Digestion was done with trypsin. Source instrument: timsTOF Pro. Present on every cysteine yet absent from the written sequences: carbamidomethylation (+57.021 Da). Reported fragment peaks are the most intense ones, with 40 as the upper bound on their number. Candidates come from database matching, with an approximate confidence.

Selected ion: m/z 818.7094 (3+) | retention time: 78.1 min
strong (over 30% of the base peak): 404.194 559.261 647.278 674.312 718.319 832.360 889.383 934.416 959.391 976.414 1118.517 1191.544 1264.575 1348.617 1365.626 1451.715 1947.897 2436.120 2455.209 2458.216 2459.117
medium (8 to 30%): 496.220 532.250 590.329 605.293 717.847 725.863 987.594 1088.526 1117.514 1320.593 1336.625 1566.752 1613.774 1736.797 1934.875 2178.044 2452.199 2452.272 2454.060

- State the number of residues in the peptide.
  The peptide has 22 residues.

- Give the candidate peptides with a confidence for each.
  YGFCPHELLFTLSGNADGAPCK
How sure: near certain
Next best: none in contention

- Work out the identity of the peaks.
  404.194 [y3] | 532.250 [y5] | 559.261 [b9++] | 590.329 [internal-PHELL] | 647.278 [y6] | 674.312 [b11-H2O++] | 718.319 [y7] | 725.863 [y14++] | 832.360 [y8] | 889.383 [y9] | 959.391 [y10-NH3] | 976.414 [y10] | 1117.514 [b9] | 1264.575 [b10] | 1320.593 [y13-NH3] | 1365.626 [b11] | 1736.797 [b15]

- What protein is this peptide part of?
  72 kDa type IV collagenase (A0A8C2EX61, Cyprinus carpio), residues 270 to 291; number of other genes with the same peptide: 20.

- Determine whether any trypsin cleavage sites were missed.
  None.